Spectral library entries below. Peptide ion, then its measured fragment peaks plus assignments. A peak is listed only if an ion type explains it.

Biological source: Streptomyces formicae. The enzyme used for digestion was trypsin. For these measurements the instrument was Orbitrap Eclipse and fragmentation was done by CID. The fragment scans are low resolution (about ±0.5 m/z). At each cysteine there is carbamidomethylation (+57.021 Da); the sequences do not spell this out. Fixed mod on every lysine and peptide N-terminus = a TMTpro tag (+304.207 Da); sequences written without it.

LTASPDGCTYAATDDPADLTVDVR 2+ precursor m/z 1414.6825
• 519.30	0.032 (b2)
• 589.40	0.025 (y5)
• 590.37	0.065 (b3)
• 677.36	0.121 (b4)
• 702.44	0.188 (y6)
• 817.34	0.025 (y7)
• 888.44	0.018 (y8)
• 889.51	0.255 (b6)
• 890.52	0.031 (b6 M+1)
• 967.53	0.038 (y9-H2O)
• 985.55	1.000 (y9)
• 986.54	0.180 (y9 M+1)
• 1100.50	0.251 (y10)
• 1101.54	0.062 (y10 M+1)
• 1106.53	0.043 (b8)
• 1207.54	0.025 (b9)
• 1215.62	0.047 (y11)
• 1316.63	0.101 (y12)
• 1352.58	0.032 (b10-H2O)
• 1370.62	0.095 (b10)
• 1387.66	0.104 (y13)
• 1388.62	0.031 (y13 M+1)
• 1441.70	0.092 (b11)
• 1442.69	0.020 (b11 M+1)
• 1458.62	0.067 (y14)
• 1512.73	0.106 (b12)
• 1513.77	0.020 (b12 M+1)
• 1613.73	0.036 (b13)
• 1621.69	0.046 (y15)
• 1722.74	0.032 (y16)
• 1728.80	0.246 (b14)
• 1729.75	0.087 (b14 M+1)
• 1825.74	0.045 (b15-H2O)
• 1843.79	0.792 (b15)
• 1844.82	0.221 (b15 M+1)
• 1939.84	0.354 (y18)
Assignment confidence: 99%